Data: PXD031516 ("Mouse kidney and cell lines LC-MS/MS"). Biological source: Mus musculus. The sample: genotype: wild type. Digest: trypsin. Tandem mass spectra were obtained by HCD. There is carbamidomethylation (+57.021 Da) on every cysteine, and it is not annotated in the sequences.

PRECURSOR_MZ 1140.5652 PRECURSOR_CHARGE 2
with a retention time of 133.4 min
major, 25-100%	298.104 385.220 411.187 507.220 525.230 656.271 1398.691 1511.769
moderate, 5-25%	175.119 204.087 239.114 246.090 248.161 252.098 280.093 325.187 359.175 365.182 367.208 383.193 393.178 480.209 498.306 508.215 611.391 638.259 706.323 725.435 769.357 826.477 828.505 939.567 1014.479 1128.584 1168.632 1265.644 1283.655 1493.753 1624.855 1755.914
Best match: (fo)-DGPLNMILDDGGDLTNLIHTK - fairly high
PTMs: formylation on the N-terminus
Molecular formula: C97H158N26O35S
Precursor mass error: +2.4 ppm
Intensity explained: 88%
Backbone bonds with an ion: 15 of 20
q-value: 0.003
Observed mass: 2279.116 Da
Peak identities:
m/z 239.114: int HT
m/z 246.090: int NM
m/z 248.161: y2
m/z 280.093: b3-H2O
m/z 298.104: b3
m/z 325.187: int PLN
m/z 359.175: int LNM
m/z 367.208: y3-H2O
m/z 383.193: a4
m/z 385.220: y3
m/z 393.178: b4-H2O
m/z 411.187: b4
m/z 498.306: y4
m/z 507.220: b5-H2O
m/z 525.230: b5
m/z 611.391: y5
m/z 638.259: b6-H2O
m/z 656.271: b6
m/z 725.435: y6
m/z 769.357: b7
m/z 826.477: y7
m/z 939.567: y8
m/z 1168.632: y11
m/z 1265.644: y12-H2O
m/z 1283.655: y12
m/z 1398.691: y13
m/z 1493.753: y14-H2O
m/z 1511.769: y14
m/z 1624.855: y15
m/z 1755.914: y16